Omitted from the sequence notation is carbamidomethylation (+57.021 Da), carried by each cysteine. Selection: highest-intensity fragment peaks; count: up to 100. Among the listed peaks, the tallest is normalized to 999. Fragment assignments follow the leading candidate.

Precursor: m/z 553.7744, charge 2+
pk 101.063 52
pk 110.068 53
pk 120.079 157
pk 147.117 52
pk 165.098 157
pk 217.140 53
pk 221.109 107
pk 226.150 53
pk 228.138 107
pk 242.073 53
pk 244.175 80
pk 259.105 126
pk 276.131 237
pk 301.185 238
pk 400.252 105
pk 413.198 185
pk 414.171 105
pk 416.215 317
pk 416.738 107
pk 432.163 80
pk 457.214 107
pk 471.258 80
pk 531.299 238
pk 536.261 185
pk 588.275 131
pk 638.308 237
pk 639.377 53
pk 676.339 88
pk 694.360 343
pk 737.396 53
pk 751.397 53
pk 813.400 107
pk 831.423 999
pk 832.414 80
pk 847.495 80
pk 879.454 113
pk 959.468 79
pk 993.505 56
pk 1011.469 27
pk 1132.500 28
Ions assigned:
147.12,y1 +K
301.19,y3 +GP
400.25,y4 +V
531.30,y5 +M
694.36,y6 +Y
831.42,y7 +H
416.22,y7(2+)
959.47,y8 +Q
276.13,b2 +FQ
413.20,b3 +H
259.11,b2-17
120.08,immonium F
832.41,y7 iso1
Ranking:
* FQHYMVGPK	99%
Mods: none
Molecular formula: C52H75N13O12S
Calculated monoisotopic mass: 1105.5379 Da
Intensity explained: 57%
Backbone bonds with an ion: 7 of 8
Order not fixed by the main ion series: G7-P8

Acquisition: Enzymatic digestion was performed using trypsin.